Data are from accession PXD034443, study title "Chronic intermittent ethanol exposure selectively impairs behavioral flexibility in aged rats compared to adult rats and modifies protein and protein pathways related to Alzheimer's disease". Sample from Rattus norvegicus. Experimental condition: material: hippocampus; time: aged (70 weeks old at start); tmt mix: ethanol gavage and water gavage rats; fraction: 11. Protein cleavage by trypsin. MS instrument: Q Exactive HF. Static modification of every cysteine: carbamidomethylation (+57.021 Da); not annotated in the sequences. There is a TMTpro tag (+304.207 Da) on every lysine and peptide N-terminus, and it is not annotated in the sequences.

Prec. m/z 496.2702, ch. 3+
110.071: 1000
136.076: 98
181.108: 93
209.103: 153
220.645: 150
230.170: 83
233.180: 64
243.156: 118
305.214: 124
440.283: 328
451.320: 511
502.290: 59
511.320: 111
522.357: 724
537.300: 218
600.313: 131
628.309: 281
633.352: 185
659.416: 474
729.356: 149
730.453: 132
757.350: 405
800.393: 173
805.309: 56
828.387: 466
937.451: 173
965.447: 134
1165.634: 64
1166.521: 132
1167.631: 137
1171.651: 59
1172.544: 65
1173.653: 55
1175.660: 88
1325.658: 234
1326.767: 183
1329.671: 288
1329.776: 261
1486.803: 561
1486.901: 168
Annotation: 451.320 (y(1) +K), 522.357 (y(2) +A), 659.416 (y(3) +H), 730.453 (y(4) +A), 628.309 (b(2) +YC), 757.350 (b(3) +E), 828.387 (b(4) +A), 965.447 (b(5) +H), 440.283 (a(1)), 600.313 (a(2)), 729.356 (a(3)), 800.393 (a(4)), 937.451 (a(5)), 1486.803 (p), 181.108 (int. AH-CO), 209.103 (int. AH), 110.071 (immonium H), 136.076 (immonium Y), 305.214 (intact tag)
Shortlist:
- YCEAHAK (prob. 99%)
Monoisotopic mass: 1485.7895 Da; Mass error: -0.5 ppm; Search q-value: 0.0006